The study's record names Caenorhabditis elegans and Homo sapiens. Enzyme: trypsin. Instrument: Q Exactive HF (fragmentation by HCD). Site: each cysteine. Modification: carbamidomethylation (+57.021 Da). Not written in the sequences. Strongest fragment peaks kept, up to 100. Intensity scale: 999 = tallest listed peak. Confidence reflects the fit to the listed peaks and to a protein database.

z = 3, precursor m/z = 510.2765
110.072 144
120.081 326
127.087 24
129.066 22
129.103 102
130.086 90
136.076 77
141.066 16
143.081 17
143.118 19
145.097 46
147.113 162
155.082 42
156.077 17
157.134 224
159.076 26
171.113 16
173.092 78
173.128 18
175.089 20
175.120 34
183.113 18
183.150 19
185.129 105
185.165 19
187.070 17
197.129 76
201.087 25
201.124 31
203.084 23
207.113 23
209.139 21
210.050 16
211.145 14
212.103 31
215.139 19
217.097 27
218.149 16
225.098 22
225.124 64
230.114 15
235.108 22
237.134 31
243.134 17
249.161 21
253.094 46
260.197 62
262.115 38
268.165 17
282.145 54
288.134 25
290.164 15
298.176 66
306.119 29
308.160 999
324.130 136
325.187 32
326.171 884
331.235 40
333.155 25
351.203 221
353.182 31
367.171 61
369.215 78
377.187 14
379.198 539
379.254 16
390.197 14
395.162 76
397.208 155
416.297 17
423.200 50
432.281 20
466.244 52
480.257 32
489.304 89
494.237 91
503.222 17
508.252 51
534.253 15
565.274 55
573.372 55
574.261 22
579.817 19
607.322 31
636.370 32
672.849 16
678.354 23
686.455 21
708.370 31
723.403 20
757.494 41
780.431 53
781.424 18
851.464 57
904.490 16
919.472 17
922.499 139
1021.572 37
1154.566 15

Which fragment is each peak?
110.072 (imm(H)) | 120.081 (imm(F)) | 129.103 (y1-18) | 130.086 (y1-17) | 147.113 (y1) | 157.134 (a2) | 185.129 (b2) | 212.103 (GTA-18 internal) | 230.114 (GTA internal) | 260.197 (y2) | 324.130 (ADH internal) | 331.235 (y3) | 353.182 (b4-18) | 423.200 (ADHV internal) | 432.281 (y4) | 480.257 (a5) | 489.304 (y5) | 508.252 (b5) | 579.817 (y12^2) | 607.322 (b6) | 636.370 (y6) | 672.849 (y14^2) | 678.354 (b7) | 708.370 (y15^2) | 723.403 (y7) | 780.431 (y8) | 851.464 (y9) | 904.490 (y10-18) | 922.499 (y10) | 1021.572 (y11)

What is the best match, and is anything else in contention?
LAADHVAAGSFGTAIK (almost certain, 99%)

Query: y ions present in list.
y1, y2, y3, y4, y5, y6, y7, y8, y9, y10, y11, y12, y14 and y15.

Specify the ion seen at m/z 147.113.
At m/z 147.113: y1, corresponding to the last residue (K), charge 1+.